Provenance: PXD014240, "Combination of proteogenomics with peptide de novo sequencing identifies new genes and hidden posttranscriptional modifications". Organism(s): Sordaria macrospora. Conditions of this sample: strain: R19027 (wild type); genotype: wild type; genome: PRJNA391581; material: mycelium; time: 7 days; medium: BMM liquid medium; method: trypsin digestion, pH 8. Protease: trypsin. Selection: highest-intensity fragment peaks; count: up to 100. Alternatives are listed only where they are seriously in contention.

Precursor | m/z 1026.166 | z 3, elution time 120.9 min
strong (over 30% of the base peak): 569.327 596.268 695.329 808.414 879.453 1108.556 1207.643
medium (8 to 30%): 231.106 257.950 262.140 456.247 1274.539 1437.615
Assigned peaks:
ion	m/z
y_2	262.140
b_6	569.327
y_5	596.268
y_6	695.329
y_7	808.414
y_8	879.453
y_10	1108.556
y_11	1207.643
b_12	1274.539
b_13	1437.615
Best candidate: IAVEGVSWSDDDYFTALVTQAIVGNYDK (prob. 0.90)
Modifications: none
Share of listed intensity explained: 93%
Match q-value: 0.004
Species: Sordaria macrospora
Peptide ends: one end was not made by the enzyme